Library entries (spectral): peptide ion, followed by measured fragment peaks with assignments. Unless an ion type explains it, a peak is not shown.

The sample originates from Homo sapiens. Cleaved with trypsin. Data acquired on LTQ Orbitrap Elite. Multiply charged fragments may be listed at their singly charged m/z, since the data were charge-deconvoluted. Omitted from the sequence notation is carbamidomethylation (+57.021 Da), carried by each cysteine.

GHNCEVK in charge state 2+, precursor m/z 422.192
110.0712   48 H immonium
129.1024   100 y(1)-18
130.0862   53 y(1)-17
133.0429   28 C(cam) immonium
147.1129   82 y(1)
167.0935   19 a(2)
195.0875   43 b(2)
246.1819   20 y(2)
393.6812   15 y(6)^2+
581.1727   11 b(5)-17
598.2070   20 b(5)
649.3000   44 y(5)
Probability correct: 95%

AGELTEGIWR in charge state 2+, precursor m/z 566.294
129.0661   37 b(2)
175.1198   22 y(1)
258.1091   49 b(3)
361.2005   26 y(2)
531.3035   49 y(4)
557.2983   24 prec-18^2+
660.3361   55 y(5)
761.3926   100 y(6)
874.4877   40 y(7)
Probability correct: 99%

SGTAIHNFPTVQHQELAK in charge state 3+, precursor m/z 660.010
110.0713   53 H immonium
129.1027   77 y(1)-18
130.0857   33 y(1)-17
147.1132   29 y(1)
246.1072   23 b(3)
299.1342   49 b(4)-18
317.1431   39 b(4)
567.2967   27 b(6)
575.8174   23 y(10)^2+
725.4033   32 y(6)
828.4089   40 b(8)
880.9493   30 b(16)^2+
1548.7920   100 y(13)
1647.7821   58 b(15)
Probability correct: 99%